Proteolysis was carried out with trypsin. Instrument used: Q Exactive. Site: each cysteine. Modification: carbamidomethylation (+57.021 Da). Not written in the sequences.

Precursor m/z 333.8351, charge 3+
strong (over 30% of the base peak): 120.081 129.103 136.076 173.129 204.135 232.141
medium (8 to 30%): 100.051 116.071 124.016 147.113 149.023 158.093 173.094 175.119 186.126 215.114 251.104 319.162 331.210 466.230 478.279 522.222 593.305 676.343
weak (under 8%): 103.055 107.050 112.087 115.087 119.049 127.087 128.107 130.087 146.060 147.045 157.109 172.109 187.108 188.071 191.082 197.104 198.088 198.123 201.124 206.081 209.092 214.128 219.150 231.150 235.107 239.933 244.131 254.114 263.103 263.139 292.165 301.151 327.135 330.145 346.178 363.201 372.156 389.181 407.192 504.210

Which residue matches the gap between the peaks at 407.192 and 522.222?
The difference is 115.030, which corresponds to aspartate (D), residue mass 115.027.

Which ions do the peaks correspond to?
175.12 [y1], 232.14 [y2], 331.21 [y3], 478.28 [y4], 593.31 [y5], 407.19 [b3], 522.22 [b4], 157.11 [y1-H2O], 158.09 [y1-NH3], 214.13 [y2-H2O], 215.11 [y2-NH3], 389.18 [b3-H2O], 504.21 [b4-H2O], 251.10 [a2], 235.11 [internal DF-CO], 244.13 [internal KD], 263.10 [internal DF], 292.17 [internal YK], 112.09 [immonium R-NH3], 120.08 [immonium F], 136.08 [immonium Y]

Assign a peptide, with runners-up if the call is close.
DYKDFVGR
How sure: 0.99